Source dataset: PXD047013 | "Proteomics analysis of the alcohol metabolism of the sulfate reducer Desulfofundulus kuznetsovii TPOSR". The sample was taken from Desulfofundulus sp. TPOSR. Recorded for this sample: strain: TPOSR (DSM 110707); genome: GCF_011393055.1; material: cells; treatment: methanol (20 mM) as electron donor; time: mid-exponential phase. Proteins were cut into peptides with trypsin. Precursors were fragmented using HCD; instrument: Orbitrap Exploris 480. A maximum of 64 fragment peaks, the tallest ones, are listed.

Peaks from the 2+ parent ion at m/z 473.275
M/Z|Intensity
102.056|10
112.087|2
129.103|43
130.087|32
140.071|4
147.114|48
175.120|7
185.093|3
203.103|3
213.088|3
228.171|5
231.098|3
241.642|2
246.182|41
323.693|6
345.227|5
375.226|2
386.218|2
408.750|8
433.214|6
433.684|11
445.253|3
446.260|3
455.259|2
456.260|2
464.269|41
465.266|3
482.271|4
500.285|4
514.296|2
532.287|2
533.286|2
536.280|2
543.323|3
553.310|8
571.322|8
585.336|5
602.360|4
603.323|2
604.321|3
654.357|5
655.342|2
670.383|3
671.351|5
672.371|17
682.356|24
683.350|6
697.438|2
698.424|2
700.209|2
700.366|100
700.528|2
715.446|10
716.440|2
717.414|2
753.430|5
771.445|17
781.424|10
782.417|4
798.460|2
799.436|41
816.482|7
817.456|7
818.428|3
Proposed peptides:
  ETIRAEVK 0.99
PTMs: none; Backbone bonds with an ion: 7 of 7; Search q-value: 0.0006
Fragment ions: {"a(1)": 102.056, "imm(R-NH3)": 112.087, "y(1)-H2O": 129.103, "y(1)-NH3": 130.087, "y(1)": 147.114, "a(2)": 203.103, "b(2)-H2O": 213.088, "y(2)-H2O": 228.171, "b(2)": 231.098, "b(4)-H2O²⁺": 241.642, "y(2)": 246.182, "y(3)": 375.226, "y(7)²⁺": 408.750, "y(4)": 446.260, "RAEV internal": 456.260, "precursor-H2O²⁺": 464.269, "b(4)-H2O": 482.271, "b(4)": 500.285, "b(5)-H2O": 553.310, "b(5)": 571.322, "y(5)-NH3": 585.336, "y(5)": 602.360, "a(6)": 672.371, "b(6)-H2O": 682.356, "y(6)-H2O": 697.438, "y(6)-NH3": 698.424, "b(6)": 700.366, "y(6)": 715.446, "b(7)-H2O": 781.424, "b(7)-NH3": 782.417, "b(7)": 799.436}